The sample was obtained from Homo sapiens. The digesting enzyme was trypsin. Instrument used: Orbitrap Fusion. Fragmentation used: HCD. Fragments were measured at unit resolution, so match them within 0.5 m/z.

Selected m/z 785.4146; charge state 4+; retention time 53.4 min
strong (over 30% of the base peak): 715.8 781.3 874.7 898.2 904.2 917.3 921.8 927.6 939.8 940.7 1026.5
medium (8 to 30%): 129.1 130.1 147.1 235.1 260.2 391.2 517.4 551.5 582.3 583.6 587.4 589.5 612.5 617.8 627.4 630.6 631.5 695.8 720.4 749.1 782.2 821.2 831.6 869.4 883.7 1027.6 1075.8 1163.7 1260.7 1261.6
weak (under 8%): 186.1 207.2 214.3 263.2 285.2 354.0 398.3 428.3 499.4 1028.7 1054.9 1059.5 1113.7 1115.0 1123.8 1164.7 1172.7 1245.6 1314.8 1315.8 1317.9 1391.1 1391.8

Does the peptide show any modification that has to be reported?
Nope.

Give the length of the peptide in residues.
Peptide length = 28 residues.

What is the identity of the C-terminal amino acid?
K, lysine.

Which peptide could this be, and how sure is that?
#1 FDQKQELGRVIHLSNLPHSGYSDSAVLK, 99%

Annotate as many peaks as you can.
y(1)-H2O (129.1); y(1) (147.1); a(2) (235.1); y(2) (260.2); b(2) (263.2); b(3) (391.2); y(5)-H2O (499.4); y(5) (517.4); y(11) 2+ (582.3); b(15) 3+ (589.5); b(16) 3+ (627.4); precursor-H2O 4+ (781.3); y(23) 3+ (831.6); b(15) 2+ (883.7); b(24) 3+ or y(17)-H2O 2+ (904.2); y(25) 3+ (917.3); b(25) 3+ (927.6); b(16) 2+ or y(9) (939.8); y(10) (1026.5); y(10) iso1 (1027.6); y(11) (1163.7); y(11) iso1 (1164.7); y(12) (1260.7); y(12) iso1 (1261.6); b(11) (1314.8); b(25) 2+ (1391.1)

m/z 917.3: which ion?
Peak at m/z 917.3, assigned y(25) 3+: the last 25 residues (KQELGRVIHLSNLPHSGYSDSAVLK), charge 3+.

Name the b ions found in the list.
b2, b3, b11, b15, b16 and b25.

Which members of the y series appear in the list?
y1, y2, y5, y10, y11, y12, y23 and y25.